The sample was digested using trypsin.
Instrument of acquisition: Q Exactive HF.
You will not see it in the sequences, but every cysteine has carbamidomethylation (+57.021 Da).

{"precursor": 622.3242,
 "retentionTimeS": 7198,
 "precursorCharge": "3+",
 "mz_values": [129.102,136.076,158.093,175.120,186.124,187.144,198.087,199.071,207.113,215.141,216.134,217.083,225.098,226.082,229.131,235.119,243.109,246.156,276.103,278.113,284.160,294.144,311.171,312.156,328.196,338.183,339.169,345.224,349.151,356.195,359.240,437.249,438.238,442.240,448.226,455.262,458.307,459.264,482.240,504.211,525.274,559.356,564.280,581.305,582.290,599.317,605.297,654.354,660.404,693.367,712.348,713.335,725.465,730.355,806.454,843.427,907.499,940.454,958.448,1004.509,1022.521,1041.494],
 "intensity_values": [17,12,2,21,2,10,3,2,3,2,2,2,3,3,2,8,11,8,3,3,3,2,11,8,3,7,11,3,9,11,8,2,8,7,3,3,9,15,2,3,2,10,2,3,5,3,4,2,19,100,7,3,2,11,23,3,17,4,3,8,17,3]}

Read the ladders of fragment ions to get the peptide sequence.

Since the precursor at m/z 622.3242 has charge 3+, its neutral mass is 1863.951 Da.

The y ions, taken from the C-terminus, build up from water plus a proton (19.018):
y1 175.120: +156.102 = R
y2 246.156: +71.036 = A
y3 345.224: +99.068 = V
y4 459.264: +114.040 = N
y6 693.367: +234.103 = a gap consistent with A + Y, or F + S, or H + P
y7 806.454: +113.087 = L/I
y8 907.499: +101.045 = T
y9 1022.521: +115.022 = D
What remains between the final y ion and the whole peptide (MH+)? 842.44 = a gap, left open

The b series goes from the N-terminus, and its starting value is a proton (1.007):
b2 243.109: +242.102 = a gap consistent with N + Q
b3 356.195: +113.086 = L/I
b4 455.262: +99.067 = V
b6 599.317: +144.055 = a gap consistent with G + S
b7 730.355: +131.038 = M
b8 843.427: +113.072 = L/I
b9 958.448: +115.021 = D

Reading, N- to C-terminus: {242.102}LV{144.055}MLDTL{234.103}NVAR (unresolved stretches are given as masses). I and L are not distinguished.

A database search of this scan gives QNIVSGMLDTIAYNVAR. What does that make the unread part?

QN weighs 242.102, for the gap of 242.102.
SG weighs 144.053, for the gap of 144.055.
AY weighs 234.100, for the gap of 234.103.
The whole peptide comes to 1863.951 Da, against 1863.951 measured.

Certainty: very strong
Assigned peaks: {"imm(Y)": 136.076, "y_1-NH3": 158.093, "y_1": 175.120, "internal-TI-CO": 187.144, "internal-DT-H2O": 199.071, "internal-TI": 215.141, "internal-DT": 217.083, "b_2-H2O": 225.098, "b_2-NH3": 226.082, "y_2-NH3": 229.131, "b_2": 243.109, "y_2": 246.156, "internal-SGM": 276.103, "internal-YN": 278.113, "a_3": 328.196, "b_3-H2O": 338.183, "b_3-NH3": 339.169, "y_3": 345.224, "internal-AYN": 349.151, "b_3": 356.195, "b_4-H2O": 437.249, "b_4-NH3": 438.238, "y_4-NH3": 442.240, "b_4": 455.262, "y_4": 459.264, "b_5-NH3": 525.274, "b_6-H2O": 581.305, "b_6-NH3": 582.290, "b_6": 599.317, "y_5-NH3": 605.297, "y_6": 693.367, "b_7-H2O": 712.348, "b_7-NH3": 713.335, "b_7": 730.355, "y_7": 806.454, "b_8": 843.427, "y_8": 907.499, "b_9-H2O": 940.454, "b_9": 958.448, "y_9-H2O": 1004.509, "y_9": 1022.521, "b_10-H2O": 1041.494}
Looks chimeric with: SKPHVNIGTIGHVDHGKTTLTAAITTVLAR, 5+, precursor 622.55. Ions: b_2 216.134, y_3 359.240, y_4 458.307, y_5 559.356, y_6 660.404